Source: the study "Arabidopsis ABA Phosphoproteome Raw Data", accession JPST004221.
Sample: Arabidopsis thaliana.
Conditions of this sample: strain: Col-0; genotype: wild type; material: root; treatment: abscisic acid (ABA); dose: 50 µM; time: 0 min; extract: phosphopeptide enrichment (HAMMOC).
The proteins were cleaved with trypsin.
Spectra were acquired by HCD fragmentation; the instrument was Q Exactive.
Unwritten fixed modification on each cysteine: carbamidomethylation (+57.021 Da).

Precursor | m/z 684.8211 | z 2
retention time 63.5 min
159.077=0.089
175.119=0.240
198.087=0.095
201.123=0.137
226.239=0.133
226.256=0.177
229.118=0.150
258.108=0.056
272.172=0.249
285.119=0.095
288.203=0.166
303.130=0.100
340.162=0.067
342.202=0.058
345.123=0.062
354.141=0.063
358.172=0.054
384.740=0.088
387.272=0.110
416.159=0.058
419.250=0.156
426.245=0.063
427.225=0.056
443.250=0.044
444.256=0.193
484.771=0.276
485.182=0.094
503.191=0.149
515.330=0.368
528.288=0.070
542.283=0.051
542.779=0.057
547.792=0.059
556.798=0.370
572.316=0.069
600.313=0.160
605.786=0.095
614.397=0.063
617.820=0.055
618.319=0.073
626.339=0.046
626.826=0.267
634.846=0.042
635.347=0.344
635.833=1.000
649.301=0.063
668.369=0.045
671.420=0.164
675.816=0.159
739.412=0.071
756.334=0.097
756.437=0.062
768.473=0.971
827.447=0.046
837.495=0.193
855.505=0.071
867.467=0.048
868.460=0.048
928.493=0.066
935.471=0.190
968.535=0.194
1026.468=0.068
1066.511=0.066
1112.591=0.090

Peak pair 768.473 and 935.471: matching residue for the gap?
The difference is 166.998, which corresponds to serine (S) with phosphorylation, residue mass 166.998.

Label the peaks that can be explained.
635.83,p-H3PO4++
768.47,y7
556.80,y11-H3PO4++
515.33,y4
484.77,y9-H3PO4++
175.12,y1
968.54,y9-H3PO4
837.50,y8-H3PO4
935.47,y8
288.20,y2
671.42,y6
600.31,y12-H3PO4++
675.82,p-H2O++
419.25,y8-H3PO4++
503.19,b6-H3PO4
387.27,y3
303.13,b4
756.33,b9-H3PO4
285.12,b4-H2O
198.09,b3-H2O
605.79,y11++
1112.59,y11-H3PO4
159.08,b2
384.74,y7++
528.29,y10-H3PO4++
1066.51,y9
649.30,y12++
614.40,y5
416.16,b5-H2O

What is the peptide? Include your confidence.
ASGSMS[Phospho]PGVQVLR
Certainty: 99%
Other possibilities: n/a

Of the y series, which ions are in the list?
y1, y2, y3, y4, y5, y6, y7, y8, y9, y11 and y12.

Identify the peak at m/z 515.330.
m/z 515.330 represents y4, namely the last 4 residues (QVLR), charge 1+.